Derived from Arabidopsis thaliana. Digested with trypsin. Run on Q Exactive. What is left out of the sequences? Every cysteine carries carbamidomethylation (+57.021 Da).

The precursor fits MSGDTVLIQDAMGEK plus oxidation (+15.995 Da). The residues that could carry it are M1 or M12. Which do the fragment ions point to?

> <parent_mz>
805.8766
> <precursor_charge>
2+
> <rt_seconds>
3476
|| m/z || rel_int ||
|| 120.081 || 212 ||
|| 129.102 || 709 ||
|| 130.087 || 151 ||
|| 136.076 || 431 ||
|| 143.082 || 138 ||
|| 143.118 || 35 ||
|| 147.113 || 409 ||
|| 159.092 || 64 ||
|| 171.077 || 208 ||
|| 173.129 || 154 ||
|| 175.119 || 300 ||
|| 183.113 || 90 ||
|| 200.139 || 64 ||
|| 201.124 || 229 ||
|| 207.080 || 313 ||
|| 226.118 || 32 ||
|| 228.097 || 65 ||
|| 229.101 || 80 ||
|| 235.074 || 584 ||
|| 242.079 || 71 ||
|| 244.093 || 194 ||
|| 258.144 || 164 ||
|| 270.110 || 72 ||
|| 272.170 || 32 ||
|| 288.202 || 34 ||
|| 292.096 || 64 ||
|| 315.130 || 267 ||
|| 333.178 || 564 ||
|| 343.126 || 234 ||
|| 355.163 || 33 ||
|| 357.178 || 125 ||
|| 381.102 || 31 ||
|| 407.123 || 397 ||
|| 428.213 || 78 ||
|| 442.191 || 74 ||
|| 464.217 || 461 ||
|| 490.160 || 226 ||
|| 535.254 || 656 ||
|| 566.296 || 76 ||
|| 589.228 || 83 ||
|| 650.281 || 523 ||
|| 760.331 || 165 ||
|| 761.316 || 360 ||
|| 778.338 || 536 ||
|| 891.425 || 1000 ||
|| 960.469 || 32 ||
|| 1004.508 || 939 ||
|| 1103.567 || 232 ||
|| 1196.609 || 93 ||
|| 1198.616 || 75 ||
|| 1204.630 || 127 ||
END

Agreement with y5 at 535.254, y8 at 891.425 and y9 at 1004.508 is found for M1 but not for M12. The site is M1, that is, M(ox)SGDTVLIQDAMGEK.

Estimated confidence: confident
Fragment assignments:
129.102	y1-18
130.087	y1-17
147.113	y1
171.077	b2-64
173.129	int. TV-28
183.113	int. TV-18
201.124	int. TV
207.080	a2
228.097	b3-64
235.074	b2
244.093	int. QD
258.144	y2-18
292.096	b3
315.130	int. QDA
333.178	y3
343.126	b4-64
357.178	int. IQD
407.123	b4
428.213	int. IQDA
464.217	y4
490.160	b5-18
535.254	y5
589.228	b6-18
650.281	y6
760.331	y7-18
761.316	y7-17
778.338	y7
891.425	y8
1004.508	y9
1103.567	y10
1204.630	y11